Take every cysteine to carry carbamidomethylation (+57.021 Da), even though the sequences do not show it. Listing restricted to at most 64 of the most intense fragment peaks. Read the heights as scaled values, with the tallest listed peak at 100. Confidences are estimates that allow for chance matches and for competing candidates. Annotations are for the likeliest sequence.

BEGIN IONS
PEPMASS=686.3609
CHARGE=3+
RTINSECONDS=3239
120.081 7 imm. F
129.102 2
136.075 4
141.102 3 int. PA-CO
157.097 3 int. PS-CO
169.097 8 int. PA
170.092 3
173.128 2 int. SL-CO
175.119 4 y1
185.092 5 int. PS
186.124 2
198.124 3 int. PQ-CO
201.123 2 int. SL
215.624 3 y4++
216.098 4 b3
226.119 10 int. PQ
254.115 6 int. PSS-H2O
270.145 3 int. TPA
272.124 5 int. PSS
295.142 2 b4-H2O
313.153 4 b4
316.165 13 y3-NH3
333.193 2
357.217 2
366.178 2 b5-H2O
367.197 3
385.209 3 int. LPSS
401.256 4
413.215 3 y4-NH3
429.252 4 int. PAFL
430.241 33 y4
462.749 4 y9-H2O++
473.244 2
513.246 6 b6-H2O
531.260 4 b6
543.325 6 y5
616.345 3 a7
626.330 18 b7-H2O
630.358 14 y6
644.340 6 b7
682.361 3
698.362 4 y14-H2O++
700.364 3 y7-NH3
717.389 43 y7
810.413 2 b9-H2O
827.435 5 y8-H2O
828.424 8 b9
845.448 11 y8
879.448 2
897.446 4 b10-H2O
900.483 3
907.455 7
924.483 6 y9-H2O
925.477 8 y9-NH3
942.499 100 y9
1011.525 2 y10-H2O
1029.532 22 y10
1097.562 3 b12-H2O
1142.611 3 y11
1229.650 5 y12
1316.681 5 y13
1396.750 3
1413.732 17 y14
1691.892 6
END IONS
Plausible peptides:
1. GGTPAFLPSSLSPQSSLPASR	confident, 99%
Chemical formula: C90H145N25O30
Calculated monoisotopic mass: 2056.0589 Da
Precursor error: +0.9 ppm
Intensity explained: 90%
Source protein: PDZ and LIM domain protein 2 (PDLIM2, Q96JY6)
Protein positions: 255-275
Organism: Homo sapiens
Order taken from the database: G1-T3, A5-F6, P18-S20

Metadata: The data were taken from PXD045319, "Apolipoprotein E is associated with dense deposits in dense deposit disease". The origin of the sample is Homo sapiens. Experimental condition: material: laser-microdissected glomeruli (FFPE kidney biopsy). Proteolysis: trypsin.